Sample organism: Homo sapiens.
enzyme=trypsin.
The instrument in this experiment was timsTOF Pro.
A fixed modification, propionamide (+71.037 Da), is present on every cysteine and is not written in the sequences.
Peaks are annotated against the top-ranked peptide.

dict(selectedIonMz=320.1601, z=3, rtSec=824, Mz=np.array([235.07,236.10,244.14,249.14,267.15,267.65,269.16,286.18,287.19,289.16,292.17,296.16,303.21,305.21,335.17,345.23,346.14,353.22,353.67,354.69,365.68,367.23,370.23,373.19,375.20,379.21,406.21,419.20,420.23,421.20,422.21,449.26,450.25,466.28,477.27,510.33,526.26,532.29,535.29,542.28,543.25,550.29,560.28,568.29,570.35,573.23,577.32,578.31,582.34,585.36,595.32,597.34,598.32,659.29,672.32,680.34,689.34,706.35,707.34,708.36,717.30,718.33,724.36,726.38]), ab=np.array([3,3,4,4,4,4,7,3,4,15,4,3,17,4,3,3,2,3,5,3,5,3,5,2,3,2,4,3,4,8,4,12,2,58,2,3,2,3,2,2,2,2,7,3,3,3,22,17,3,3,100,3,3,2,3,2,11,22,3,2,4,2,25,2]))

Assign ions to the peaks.
* 303.21 = y2
* 466.28 = y3
* 595.32 = y4
* 724.36 = y5
* 406.21 = y6 2+
* 286.18 = y2-NH3
* 449.26 = y3-NH3
* 577.32 = y4-H2O
* 289.16 = y4-H2O 2+
* 706.35 = y5-H2O
* 707.34 = y5-NH3
* 353.67 = y5-H2O 2+
* 346.14 = b3-H2O

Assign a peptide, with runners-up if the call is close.
* FSEEYKR (prob. 99%)

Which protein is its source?
2',3'-cyclic-nucleotide 3'-phosphodiesterase (CNP, P09543), residues 96 to 102.